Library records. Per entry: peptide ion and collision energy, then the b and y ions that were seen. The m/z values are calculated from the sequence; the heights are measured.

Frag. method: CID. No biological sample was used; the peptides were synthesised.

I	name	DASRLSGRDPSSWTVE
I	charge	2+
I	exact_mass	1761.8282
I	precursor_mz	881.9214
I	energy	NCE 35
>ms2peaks
> 274.103 = 0.005 b(3)
> 348.177 = 0.009 y(3)
> 422.225 = 0.038 b(8)(2+)
> 430.204 = 0.063 b(4)
> 479.739 = 0.101 b(9)(2+)
> 528.265 = 0.004 b(10)(2+)
> 534.256 = 0.019 y(4)
> 543.289 = 0.028 b(5)
> 567.265 = 0.009 y(10)(2+)
> 615.297 = 0.031 b(12)(2+)
> 621.288 = 0.035 y(5)
> 630.321 = 0.049 b(6)
> 667.323 = 0.008 y(12)(2+)
> 687.342 = 0.115 b(7)
> 708.320 = 0.018 y(6)
> 708.337 = 0.018 b(13)(2+)
> 745.373 = 0.069 y(13)(2+)
> 758.861 = 0.092 b(14)(2+)
> 788.889 = 0.054 y(14)(2+)
> 805.373 = 0.670 y(7)
> 808.395 = 0.238 b(15)(2+)
> 824.408 = 1.000 y(15)(2+)
> 843.443 = 0.182 b(8)
> 920.400 = 0.012 y(8)
> 958.470 = 0.621 b(9)
> 1055.523 = 0.003 b(10)
> 1076.501 = 0.011 y(9)
> 1133.522 = 0.030 y(10)
> 1142.555 = 0.002 b(11)
> 1220.554 = 0.047 y(11)
> 1229.587 = 0.005 b(12)
> 1333.638 = 0.074 y(12)
> 1415.666 = 0.002 b(13)
> 1516.714 = 0.002 b(14)
$$$$

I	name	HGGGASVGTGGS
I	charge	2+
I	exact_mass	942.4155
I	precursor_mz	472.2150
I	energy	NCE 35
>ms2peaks
> 163.071 = 0.083 y(2)
> 195.088 = 0.008 b(2)
> 220.093 = 0.098 y(3)
> 234.104 = 0.001 b(6)(2+)
> 252.109 = 0.008 b(3)
> 283.638 = 0.002 b(7)(2+)
> 309.131 = 0.012 b(4)
> 312.148 = 0.006 b(8)(2+)
> 321.140 = 0.144 y(4)
> 362.672 = 0.044 b(9)(2+)
> 378.162 = 0.787 y(5)
> 380.168 = 0.157 b(5)
> 391.183 = 0.087 b(10)(2+)
> 419.694 = 1.000 b(11)(2+)
> 467.200 = 0.075 b(6)
> 477.230 = 0.004 y(6)
> 564.262 = 0.126 y(7)
> 566.268 = 0.799 b(7)
> 623.290 = 0.184 b(8)
> 635.299 = 0.012 y(8)
> 692.321 = 0.015 y(9)
> 724.337 = 0.691 b(9)
> 749.342 = 0.010 y(10)
> 781.359 = 0.315 b(10)
> 806.364 = 0.007 y(11)
> 838.380 = 0.158 b(11)
$$$$

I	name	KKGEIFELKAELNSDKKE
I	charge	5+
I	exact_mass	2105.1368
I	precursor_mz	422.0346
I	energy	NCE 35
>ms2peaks
> 129.102 = 0.081 b(2)(2+)
> 148.060 = 0.043 y(1)
> 148.425 = 0.043 b(4)(3+)
> 173.764 = 0.002 y(4)(3+)
> 186.120 = 0.010 b(5)(3+)
> 202.629 = 0.058 y(3)(2+)
> 202.775 = 0.058 y(5)(3+)
> 222.134 = 0.004 b(4)(2+)
> 235.143 = 0.004 b(6)(3+)
> 257.197 = 0.016 b(2)
> 260.142 = 0.014 y(4)(2+)
> 276.155 = 0.033 y(2)
> 278.157 = 0.015 b(7)(3+)
> 278.484 = 0.015 y(7)(3+)
> 278.676 = 0.009 b(5)(2+)
> 303.658 = 0.037 y(5)(2+)
> 314.219 = 0.012 b(3)
> 315.852 = 0.005 b(8)(3+)
> 345.177 = 0.061 y(9)(3+)
> 352.211 = 0.046 b(6)(2+)
> 360.680 = 0.026 y(6)(2+)
> 382.229 = 0.052 b(10)(3+)
> 404.250 = 0.128 y(3)
> 417.222 = 0.005 y(7)(2+)
> 425.243 = 0.044 b(11)(3+)
> 425.570 = 0.044 y(11)(3+)
> 443.261 = 0.023 b(4)
> 462.938 = 0.327 b(12)(3+)
> 468.584 = 0.208 y(12)(3+)
> 473.274 = 0.063 b(8)(2+)
> 481.743 = 0.068 y(8)(2+)
> 500.952 = 0.046 b(13)(3+)
> 517.607 = 1.000 y(13)(3+)
> 519.277 = 0.094 y(4)
> 529.963 = 0.137 b(14)(3+)
> 537.321 = 0.036 b(9)(2+)
> 555.302 = 0.113 y(14)(3+)
> 556.345 = 0.035 b(5)
> 568.305 = 0.018 b(15)(3+)
> 581.309 = 0.062 y(10)(2+)
> 598.316 = 0.009 y(15)(3+)
> 606.309 = 0.045 y(5)
> 617.323 = 0.021 y(16)(3+)
> 637.361 = 0.064 b(11)(2+)
> 637.851 = 0.064 y(11)(2+)
> 653.702 = 0.003 b(17)(3+)
> 660.021 = 0.001 y(17)(3+)
> 693.903 = 0.027 b(12)(2+)
> 702.372 = 0.059 y(12)(2+)
> 703.414 = 0.029 b(6)
> 720.352 = 0.013 y(6)
> 750.925 = 0.002 b(13)(2+)
> 775.907 = 0.002 y(13)(2+)
> 832.449 = 0.010 y(14)(2+)
> 832.456 = 0.010 b(7)
> 833.436 = 0.007 y(7)
> 851.954 = 0.003 b(15)(2+)
> 945.540 = 0.004 b(8)
> 962.479 = 0.001 y(8)
> 989.528 = 0.001 y(17)(2+)
> 1033.516 = 0.001 y(9)
$$$$

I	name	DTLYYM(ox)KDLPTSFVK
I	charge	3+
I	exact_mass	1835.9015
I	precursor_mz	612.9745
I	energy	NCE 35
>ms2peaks
> 197.128 = 0.002 y(3)(2+)
> 217.082 = 0.038 b(2)
> 240.644 = 0.002 y(4)(2+)
> 246.181 = 0.004 y(2)
> 330.166 = 0.040 b(3)
> 339.695 = 0.480 y(6)(2+)
> 393.250 = 0.008 y(3)
> 396.237 = 0.047 y(7)(2+)
> 466.215 = 0.011 b(7)(2+)
> 480.282 = 0.035 y(4)
> 493.229 = 0.053 b(4)
> 517.798 = 0.032 y(9)(2+)
> 523.729 = 0.186 b(8)(2+)
> 580.271 = 0.696 b(9)(2+)
> 581.329 = 0.234 y(5)
> 591.315 = 0.051 y(10)(2+)
> 628.797 = 0.024 b(10)(2+)
> 656.293 = 0.009 b(5)
> 672.847 = 0.177 y(11)(2+)
> 678.382 = 1.000 y(6)
> 679.321 = 0.399 b(11)(2+)
> 754.379 = 0.329 y(12)(2+)
> 791.466 = 0.029 y(7)
> 796.371 = 0.004 b(13)(2+)
> 803.328 = 0.044 b(6)
> 810.921 = 0.395 y(13)(2+)
> 845.905 = 0.032 b(14)(2+)
> 861.445 = 0.003 y(14)(2+)
> 906.493 = 0.005 y(8)
> 931.423 = 0.003 b(7)
> 1034.588 = 0.037 y(9)
> 1046.450 = 0.191 b(8)
> 1159.534 = 0.109 b(9)
$$$$

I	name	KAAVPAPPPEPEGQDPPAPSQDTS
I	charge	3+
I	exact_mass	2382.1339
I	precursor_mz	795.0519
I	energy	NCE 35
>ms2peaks
> 234.152 = 0.005 b(5)(2+)
> 271.176 = 0.010 b(3)
> 318.197 = 0.019 b(7)(2+)
> 322.124 = 0.011 y(3)
> 366.724 = 0.026 b(8)(2+)
> 370.245 = 0.127 b(4)
> 415.250 = 0.011 b(9)(2+)
> 450.183 = 0.019 y(4)
> 467.298 = 0.026 b(5)
> 479.771 = 0.049 b(10)(2+)
> 528.298 = 0.037 b(11)(2+)
> 537.215 = 0.046 y(5)
> 538.335 = 0.524 b(6)
> 621.330 = 0.030 b(13)(2+)
> 634.268 = 1.000 y(6)
> 635.388 = 0.537 b(7)
> 685.359 = 0.199 b(14)(2+)
> 705.305 = 0.095 y(7)
> 732.440 = 0.086 b(8)
> 742.873 = 0.857 b(15)(2+)
> 791.399 = 0.002 b(16)(2+)
> 802.358 = 0.026 y(8)
> 829.493 = 0.014 b(9)
> 839.925 = 0.032 b(17)(2+)
> 899.411 = 0.321 y(9)
> 923.970 = 0.180 b(19)(2+)
> 958.536 = 0.134 b(10)
> 1014.437 = 0.065 y(10)
> 1055.588 = 0.157 b(11)
> 1089.029 = 0.065 b(22)(2+)
> 1142.496 = 0.015 y(11)
> 1184.631 = 0.023 b(12)
> 1199.517 = 0.033 y(12)
> 1241.652 = 0.009 b(13)
> 1328.560 = 0.007 y(13)
> 1369.711 = 0.003 b(14)
> 1425.613 = 0.040 y(14)
> 1484.738 = 0.021 b(15)
> 1651.708 = 0.004 y(16)
> 1748.761 = 0.007 y(17)
> 1749.881 = 0.013 b(18)
$$$$